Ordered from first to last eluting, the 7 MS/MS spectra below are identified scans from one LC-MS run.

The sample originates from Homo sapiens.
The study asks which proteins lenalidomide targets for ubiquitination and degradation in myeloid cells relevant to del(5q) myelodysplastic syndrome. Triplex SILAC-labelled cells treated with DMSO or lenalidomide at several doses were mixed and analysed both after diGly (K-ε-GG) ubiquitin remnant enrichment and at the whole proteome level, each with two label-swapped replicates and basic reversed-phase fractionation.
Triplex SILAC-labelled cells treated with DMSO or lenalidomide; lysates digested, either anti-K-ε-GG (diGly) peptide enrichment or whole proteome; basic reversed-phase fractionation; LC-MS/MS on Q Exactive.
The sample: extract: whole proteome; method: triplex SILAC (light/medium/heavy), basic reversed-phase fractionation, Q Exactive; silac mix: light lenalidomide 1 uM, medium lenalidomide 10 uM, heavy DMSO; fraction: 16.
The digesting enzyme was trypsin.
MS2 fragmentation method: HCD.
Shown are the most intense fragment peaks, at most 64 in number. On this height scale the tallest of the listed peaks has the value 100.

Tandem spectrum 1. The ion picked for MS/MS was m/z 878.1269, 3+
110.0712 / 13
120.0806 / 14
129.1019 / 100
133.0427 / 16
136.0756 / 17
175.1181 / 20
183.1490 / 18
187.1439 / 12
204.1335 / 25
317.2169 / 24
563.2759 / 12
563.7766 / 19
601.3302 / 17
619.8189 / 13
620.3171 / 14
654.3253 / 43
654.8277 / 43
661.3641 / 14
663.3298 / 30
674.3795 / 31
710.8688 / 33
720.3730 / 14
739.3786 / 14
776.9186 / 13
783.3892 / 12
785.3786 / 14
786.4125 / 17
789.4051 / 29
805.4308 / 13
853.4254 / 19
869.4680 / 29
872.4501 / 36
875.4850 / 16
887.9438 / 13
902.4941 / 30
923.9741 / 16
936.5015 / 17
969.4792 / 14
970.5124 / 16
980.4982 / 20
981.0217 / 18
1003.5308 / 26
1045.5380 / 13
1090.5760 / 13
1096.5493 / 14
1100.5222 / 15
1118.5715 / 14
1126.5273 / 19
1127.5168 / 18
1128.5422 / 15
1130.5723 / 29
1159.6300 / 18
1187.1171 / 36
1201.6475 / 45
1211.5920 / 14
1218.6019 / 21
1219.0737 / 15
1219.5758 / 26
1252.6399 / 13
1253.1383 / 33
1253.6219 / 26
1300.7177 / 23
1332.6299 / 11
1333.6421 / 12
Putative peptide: KMLGNEIC[+57.0215]LC[+57.0215]IVGNKIDLEKER - 99%
Backbone bonds with an ion: 11 of 21
Peaks accounted for: 1201.65 [y10], 872.45 [p-NH3^3], 1187.12 [y20^2], 1253.14 [y21^2 iso1], 674.38 [y5], 902.49 [y7], 789.41 [y6], 1130.57 [y19^2], 1219.58 [b10], 1300.72 [y11], 175.12 [y1], 786.41 [b7], 601.33 [y10^2], 133.04 [immonium C(cam)], 923.97 [y15^2], 1252.64 [y21^2], 1333.64 [b11 iso1], 1332.63 [b11]

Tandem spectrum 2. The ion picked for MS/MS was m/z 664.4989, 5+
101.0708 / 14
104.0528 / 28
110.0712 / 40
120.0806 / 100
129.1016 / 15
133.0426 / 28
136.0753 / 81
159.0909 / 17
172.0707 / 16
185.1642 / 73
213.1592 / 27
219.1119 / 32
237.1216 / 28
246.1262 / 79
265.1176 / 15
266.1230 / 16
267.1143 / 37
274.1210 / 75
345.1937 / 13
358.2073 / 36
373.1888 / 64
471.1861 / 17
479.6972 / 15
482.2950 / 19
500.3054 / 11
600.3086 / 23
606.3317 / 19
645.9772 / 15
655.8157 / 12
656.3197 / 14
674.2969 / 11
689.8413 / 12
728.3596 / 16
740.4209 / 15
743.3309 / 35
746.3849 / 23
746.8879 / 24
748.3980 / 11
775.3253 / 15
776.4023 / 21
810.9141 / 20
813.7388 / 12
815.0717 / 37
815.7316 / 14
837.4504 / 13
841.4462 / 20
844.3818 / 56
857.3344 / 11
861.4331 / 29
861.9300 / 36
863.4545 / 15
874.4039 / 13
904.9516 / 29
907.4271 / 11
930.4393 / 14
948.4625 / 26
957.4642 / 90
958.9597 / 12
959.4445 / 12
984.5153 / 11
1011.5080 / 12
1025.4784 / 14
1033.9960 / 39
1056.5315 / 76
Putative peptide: C[+57.0215]KFC[+57.0215]NFTYMGNSSTELEQHFLQTHPNK - 90%
Backbone bonds with an ion: 12 of 26
Peaks accounted for: 120.08 [immonium F], 136.08 [immonium Y], 110.07 [immonium H], 1034.00 [y18^2], 861.93 [y14^2 iso1], 358.21 [y3], 904.95 [y15^2], 861.43 [y14^2], 104.05 [immonium M], 133.04 [a1], 948.46 [y16^2], 746.89 [y12^2 iso1], 746.38 [y12^2], 810.91 [y13^2], 471.19 [b7-NH3^2], 479.70 [b7^2], 129.10 [y1-H2O], 1025.48 [y18-NH3^2], 101.07 [immonium Q], 837.45 [y7], 689.84 [y11^2], 984.52 [y8], 857.33 [b6]

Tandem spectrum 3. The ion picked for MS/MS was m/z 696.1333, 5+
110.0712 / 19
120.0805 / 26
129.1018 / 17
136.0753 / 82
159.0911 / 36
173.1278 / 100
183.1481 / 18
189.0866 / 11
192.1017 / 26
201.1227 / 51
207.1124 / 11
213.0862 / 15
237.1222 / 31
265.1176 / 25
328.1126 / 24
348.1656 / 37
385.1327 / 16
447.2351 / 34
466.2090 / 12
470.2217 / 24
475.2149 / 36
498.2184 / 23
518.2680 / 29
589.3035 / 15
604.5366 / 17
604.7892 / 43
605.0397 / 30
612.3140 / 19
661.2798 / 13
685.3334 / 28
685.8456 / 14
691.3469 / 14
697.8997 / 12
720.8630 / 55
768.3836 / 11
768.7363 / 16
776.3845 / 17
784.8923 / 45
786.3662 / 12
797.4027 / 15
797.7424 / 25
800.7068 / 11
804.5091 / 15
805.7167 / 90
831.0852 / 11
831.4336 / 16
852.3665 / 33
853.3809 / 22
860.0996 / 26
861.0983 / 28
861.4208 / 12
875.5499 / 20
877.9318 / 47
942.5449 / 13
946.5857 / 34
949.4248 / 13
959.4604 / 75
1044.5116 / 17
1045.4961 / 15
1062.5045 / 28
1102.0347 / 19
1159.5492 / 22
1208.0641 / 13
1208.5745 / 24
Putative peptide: YTTDNKEPIPDDGIYWQANLDRFHQHFR - 90%
Backbone bonds with an ion: 11 of 27
Peaks accounted for: 805.72 [y19^3], 136.08 [immonium Y], 959.46 [y14^2], 720.86 [y11^2], 877.93 [y13^2], 784.89 [y12^2], 159.09 [immonium W], 475.21 [b8^2], 852.37 [b7], 237.12 [a2], 1062.50 [b9], 120.08 [immonium F], 265.12 [b2], 328.11 [int PDD], 1208.57 [y19^2 iso1], 498.22 [int PDDGI], 853.38 [b15-NH3^2], 1159.55 [b10], 110.07 [immonium H], 1102.03 [y17^2], 776.38 [y12-NH3^2], 1044.51 [y16^2], 385.13 [int PDDG], 213.09 [int PD], 1045.50 [b9-NH3], 949.42 [b8], 1208.06 [y19^2], 661.28 [int PDDGIY], 466.21 [b8-H2O^2]

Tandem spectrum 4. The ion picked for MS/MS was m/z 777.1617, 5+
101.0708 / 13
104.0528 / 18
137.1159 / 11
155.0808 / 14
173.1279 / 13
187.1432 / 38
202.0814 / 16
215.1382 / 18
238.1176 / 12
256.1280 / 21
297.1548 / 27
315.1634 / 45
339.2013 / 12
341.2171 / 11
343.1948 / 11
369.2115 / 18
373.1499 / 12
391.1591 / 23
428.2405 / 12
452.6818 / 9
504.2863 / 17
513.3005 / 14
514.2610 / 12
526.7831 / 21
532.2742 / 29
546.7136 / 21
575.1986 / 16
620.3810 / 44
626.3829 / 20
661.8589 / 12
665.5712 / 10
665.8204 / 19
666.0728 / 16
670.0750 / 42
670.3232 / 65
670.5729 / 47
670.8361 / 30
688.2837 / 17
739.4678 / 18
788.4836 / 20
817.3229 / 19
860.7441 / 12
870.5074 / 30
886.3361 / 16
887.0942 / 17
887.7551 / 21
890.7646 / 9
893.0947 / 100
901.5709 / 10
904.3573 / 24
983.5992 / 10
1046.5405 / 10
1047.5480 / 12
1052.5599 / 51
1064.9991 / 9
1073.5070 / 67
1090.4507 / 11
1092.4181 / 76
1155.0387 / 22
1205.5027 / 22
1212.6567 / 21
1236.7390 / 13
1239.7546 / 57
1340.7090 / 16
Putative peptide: C[+57.0215]HNYLESMGLPGTLYPVIKEETNHSEM[+15.9949]AEDLC[+57.0215]K - 90%
Backbone bonds with an ion: 7 of 32
Peaks accounted for: 893.09 [y23^3], 1092.42 [b9], 532.27 [int PGTLY], 904.36 [b7], 1205.50 [b10], 546.71 [b9^2], 256.13 [int PGT], 817.32 [b6], 104.05 [immonium M], 369.21 [int LPGT], 688.28 [b5], 886.34 [b7-H2O], 575.20 [b4], 860.74 [y22^3], 238.12 [int PGT-H2O], 452.68 [b7^2]

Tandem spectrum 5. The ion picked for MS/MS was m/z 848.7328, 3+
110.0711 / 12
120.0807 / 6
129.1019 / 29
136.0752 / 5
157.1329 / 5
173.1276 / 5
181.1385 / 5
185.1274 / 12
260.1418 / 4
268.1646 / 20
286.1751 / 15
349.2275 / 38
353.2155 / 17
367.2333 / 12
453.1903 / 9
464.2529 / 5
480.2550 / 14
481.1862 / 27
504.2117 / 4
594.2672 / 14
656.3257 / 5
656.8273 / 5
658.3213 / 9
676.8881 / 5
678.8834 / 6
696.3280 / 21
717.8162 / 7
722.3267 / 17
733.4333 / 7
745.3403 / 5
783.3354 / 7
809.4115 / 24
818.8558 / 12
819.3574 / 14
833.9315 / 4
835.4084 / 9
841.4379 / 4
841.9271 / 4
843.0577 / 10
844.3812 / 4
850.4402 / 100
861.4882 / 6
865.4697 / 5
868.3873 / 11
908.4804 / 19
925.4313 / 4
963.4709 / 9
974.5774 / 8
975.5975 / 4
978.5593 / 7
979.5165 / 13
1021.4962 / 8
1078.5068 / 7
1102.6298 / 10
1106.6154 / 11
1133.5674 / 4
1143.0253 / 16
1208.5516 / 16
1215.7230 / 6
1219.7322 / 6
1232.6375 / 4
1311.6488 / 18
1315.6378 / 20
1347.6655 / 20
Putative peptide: KMEDEMDRLATNMAVITDFSAR - 90%
Backbone bonds with an ion: 10 of 21
Peaks accounted for: 809.41 [y7], 696.33 [y6], 268.16 [int LAT-H2O], 908.48 [y8], 1143.03 [y20^2], 1208.55 [y21^2], 286.18 [int LAT], 480.26 [y4], 819.36 [b14^2 iso1], 979.52 [y9], 818.86 [b14^2], 868.39 [b15^2], 843.06 [p-NH3^3], 783.34 [b13^2], 717.82 [b12^2], 1078.51 [y19^2], 120.08 [immonium F], 504.21 [b4], 260.14 [b2]

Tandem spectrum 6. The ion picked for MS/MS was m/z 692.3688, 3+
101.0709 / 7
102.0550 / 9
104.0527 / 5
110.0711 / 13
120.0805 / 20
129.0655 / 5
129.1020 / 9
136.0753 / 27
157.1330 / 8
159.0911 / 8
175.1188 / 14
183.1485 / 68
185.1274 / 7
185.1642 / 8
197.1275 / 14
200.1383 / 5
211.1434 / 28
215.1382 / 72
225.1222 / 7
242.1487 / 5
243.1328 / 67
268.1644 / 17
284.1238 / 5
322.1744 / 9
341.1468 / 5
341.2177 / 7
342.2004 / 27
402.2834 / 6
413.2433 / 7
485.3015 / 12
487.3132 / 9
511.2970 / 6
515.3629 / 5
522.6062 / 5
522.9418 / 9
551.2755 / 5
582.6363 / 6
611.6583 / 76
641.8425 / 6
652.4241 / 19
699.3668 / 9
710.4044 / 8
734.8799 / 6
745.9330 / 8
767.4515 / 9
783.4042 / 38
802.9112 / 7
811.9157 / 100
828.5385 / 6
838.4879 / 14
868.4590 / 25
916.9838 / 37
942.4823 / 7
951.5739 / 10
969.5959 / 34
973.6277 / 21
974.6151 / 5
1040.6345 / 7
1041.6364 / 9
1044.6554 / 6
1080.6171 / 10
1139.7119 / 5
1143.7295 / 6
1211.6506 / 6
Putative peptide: ELPLGPADAMELADHLVKR - 99%
Backbone bonds with an ion: 16 of 18
Peaks accounted for: 811.92 [y15^2], 611.66 [y17^3], 215.14 [a2], 183.15 [int LP-CO], 243.13 [b2], 783.40 [y14^2], 916.98 [y17^2], 211.14 [int LP], 868.46 [y16^2], 652.42 [y5], 268.16 [int PLG], 838.49 [y7], 175.12 [y1], 110.07 [immonium H], 951.57 [y8], 1080.62 [y9], 699.37 [y12^2], 767.45 [y6], 322.17 [b3-H2O], 102.06 [a1], 157.13 [int LA-CO], 802.91 [y15-H2O^2], 942.48 [b18-NH3^2], 225.12 [b2-H2O], 185.13 [int LA], 734.88 [y13^2], 1211.65 [y10], 402.28 [y3], 641.84 [y11^2], 515.36 [y4], 341.15 [int GPAD], 284.12 [int PAD], 104.05 [immonium M]

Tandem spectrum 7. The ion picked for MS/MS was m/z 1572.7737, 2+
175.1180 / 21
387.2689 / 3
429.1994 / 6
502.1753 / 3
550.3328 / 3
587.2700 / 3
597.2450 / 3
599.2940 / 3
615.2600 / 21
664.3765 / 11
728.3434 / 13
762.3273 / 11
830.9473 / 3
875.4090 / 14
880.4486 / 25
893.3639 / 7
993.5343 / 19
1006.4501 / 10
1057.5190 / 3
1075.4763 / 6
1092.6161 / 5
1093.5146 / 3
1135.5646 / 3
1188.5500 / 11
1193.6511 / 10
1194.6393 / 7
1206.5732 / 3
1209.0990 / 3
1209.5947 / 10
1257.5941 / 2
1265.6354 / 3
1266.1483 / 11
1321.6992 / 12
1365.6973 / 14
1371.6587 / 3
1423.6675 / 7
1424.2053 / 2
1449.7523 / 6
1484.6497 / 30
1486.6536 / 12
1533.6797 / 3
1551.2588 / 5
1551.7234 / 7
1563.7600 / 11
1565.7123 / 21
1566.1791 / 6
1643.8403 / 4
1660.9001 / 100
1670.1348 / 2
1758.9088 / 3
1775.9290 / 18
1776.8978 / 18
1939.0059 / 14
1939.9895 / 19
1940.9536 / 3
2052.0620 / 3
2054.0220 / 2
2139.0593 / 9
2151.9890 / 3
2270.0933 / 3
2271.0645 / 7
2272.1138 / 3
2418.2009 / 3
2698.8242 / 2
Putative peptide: IGEDAELFMSLYDPNKQTVISENYLVR - 99%
Backbone bonds with an ion: 18 of 26
Peaks accounted for: 1660.90 [y14], 1484.65 [b13], 880.45 [y7], 175.12 [y1], 615.26 [b6], 993.53 [y8], 1775.93 [y15], 1365.70 [y23^2], 875.41 [b8], 1939.01 [y16], 728.34 [b7], 1321.70 [y11], 1188.55 [b11-H2O], 664.38 [y5], 1563.76 [p-H2O^2], 1193.65 [y10], 1006.45 [b9], 429.20 [int DAEL], 1075.48 [b10-H2O], 1092.62 [y9], 1758.91 [y15-NH3], 1265.64 [y21^2], 2151.99 [b19], 1209.10 [y20^2], 387.27 [y3], 1135.56 [y19^2], 1206.57 [b11], 597.25 [b6-H2O], 830.95 [y14^2], 550.33 [y4], 2052.06 [y17]